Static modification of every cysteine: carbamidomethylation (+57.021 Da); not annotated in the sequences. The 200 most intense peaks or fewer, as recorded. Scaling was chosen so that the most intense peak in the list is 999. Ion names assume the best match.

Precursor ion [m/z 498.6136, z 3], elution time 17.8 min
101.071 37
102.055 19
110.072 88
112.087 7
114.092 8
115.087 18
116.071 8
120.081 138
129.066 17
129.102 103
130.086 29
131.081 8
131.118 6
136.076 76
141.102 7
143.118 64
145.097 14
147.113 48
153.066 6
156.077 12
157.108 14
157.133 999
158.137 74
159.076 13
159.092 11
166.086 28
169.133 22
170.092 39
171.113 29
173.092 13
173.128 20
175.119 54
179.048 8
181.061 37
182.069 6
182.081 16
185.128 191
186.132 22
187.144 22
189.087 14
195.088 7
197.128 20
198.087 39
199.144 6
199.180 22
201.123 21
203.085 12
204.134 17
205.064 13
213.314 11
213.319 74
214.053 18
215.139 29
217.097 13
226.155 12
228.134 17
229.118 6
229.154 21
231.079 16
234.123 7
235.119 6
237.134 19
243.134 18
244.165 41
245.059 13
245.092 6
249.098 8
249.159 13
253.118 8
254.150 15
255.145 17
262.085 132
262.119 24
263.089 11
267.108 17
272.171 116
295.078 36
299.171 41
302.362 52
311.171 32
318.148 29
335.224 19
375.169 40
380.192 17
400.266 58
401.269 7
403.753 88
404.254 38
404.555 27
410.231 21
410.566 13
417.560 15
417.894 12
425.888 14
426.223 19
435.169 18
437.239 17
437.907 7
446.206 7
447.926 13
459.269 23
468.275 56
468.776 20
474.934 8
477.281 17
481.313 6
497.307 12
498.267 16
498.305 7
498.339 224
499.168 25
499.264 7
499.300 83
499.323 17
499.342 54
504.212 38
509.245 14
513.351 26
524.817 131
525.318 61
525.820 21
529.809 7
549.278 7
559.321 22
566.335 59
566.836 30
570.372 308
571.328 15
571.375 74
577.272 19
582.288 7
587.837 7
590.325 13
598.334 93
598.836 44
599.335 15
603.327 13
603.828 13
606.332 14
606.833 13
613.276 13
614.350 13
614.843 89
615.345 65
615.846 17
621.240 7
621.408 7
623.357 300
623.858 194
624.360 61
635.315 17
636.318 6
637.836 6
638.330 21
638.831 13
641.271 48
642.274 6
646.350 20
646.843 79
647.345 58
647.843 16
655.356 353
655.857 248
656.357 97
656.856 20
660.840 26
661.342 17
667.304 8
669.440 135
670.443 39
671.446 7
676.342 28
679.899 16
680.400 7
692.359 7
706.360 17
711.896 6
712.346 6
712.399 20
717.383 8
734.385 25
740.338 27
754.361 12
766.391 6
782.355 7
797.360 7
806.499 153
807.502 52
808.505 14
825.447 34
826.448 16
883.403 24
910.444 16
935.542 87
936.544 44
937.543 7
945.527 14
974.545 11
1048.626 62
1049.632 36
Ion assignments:
mz,ion
175.119,y1 +R
272.171,y2 +P
400.266,y3 +K
513.351,y4 +L
570.372,y5 +G
669.440,y6 +V
335.224,y6 2+
806.499,y7 +H
403.753,y7 2+
935.542,y8 +E
468.275,y8 2+
1048.626,y9 +L
524.817,y9 2+
598.334,y10 2+ +M[+15.9949]
655.356,y11 2+ +N
437.239,y11 3+
711.896,y12 2+ +I
474.934,y12 3+
185.128,b2 +AI
299.171,b3 +N
446.206,b4 +M[+15.9949]
157.108,y1-H2O
255.145,y2-NH3
459.269,y8-H2O 2+
566.335,y10-CH4SO 2+
623.357,y11-CH4SO 2+
646.350,y11-H2O 2+
646.843,y11-NH3 2+
679.899,y12-CH4SO 2+
603.327,b11-NH3 2+
157.133,a2
477.281,p-CH4SO 3+
143.118,int GL-CO
171.113,int GL
215.139,int LE-CO
226.155,int KP
228.134,int IN
237.134,int HV
243.134,int LE
249.098,int EH-H2O
262.085,int NM[+15.9949]
267.108,int EH
375.169,int INM[+15.9949]
380.192,int LEH
504.212,int NM[+15.9949]LE
102.055,imm. E
110.072,imm. H
112.087,imm. R-NH3
158.137,a2 13C
186.132,b2 13C
263.089,int NM[+15.9949] 13C
401.269,y3 13C
404.254,y7 2+ 13C
468.776,y8 2+ 13C
525.318,y9 2+ 13C
525.820,y9 2+ 13C2
566.836,y10-CH4SO 2+ 13C
571.375,y5 13C
598.836,y10 2+ 13C
599.335,y10 2+ 13C2
603.828,b11-NH3 2+ 13C
623.858,y11-CH4SO 2+ 13C
624.360,y11-CH4SO 2+ 13C2
647.345,y11-NH3 2+ 13C
647.843,y11-NH3 2+ 13C2
655.857,y11 2+ 13C
656.357,y11 2+ 13C2
656.856,y11 2+ 13C3
670.443,y6 13C
671.446,y6 13C2
680.400,y12-CH4SO 2+ 13C
807.502,y7 13C
808.505,y7 13C2
936.544,y8 13C
937.543,y8 13C2
1049.632,y9 13C
Top candidate: AINM[+15.9949]LEHVGLKPR
Reliability: 0.99
PTMs: oxidation on M4 | Molecular formula: C65H112N20O18S | Precursor mass error: +0.4 ppm | Share of listed intensity explained: 66% | Bond coverage: 12 of 12 | Protein match: Lipoprotein-releasing system ATP-binding protein LolD (lolD, Q5ZT78) | Protein's organism: Legionella pneumophila | Observed mass: 1492.819 Da

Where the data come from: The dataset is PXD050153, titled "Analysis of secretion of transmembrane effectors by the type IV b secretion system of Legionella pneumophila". Organism of origin: Legionella pneumophila. Sucrose gradient membrane fractionation into 12 fractions, optional 8 M urea extraction, SDS-PAGE, in-gel trypsin/chymotrypsin digestion; Easy-nLC 1200 reversed phase 57 or 87 min gradient, Q Exactive HF data-dependent HCD. The digest was prepared with trypsin. Dissociation method: HCD.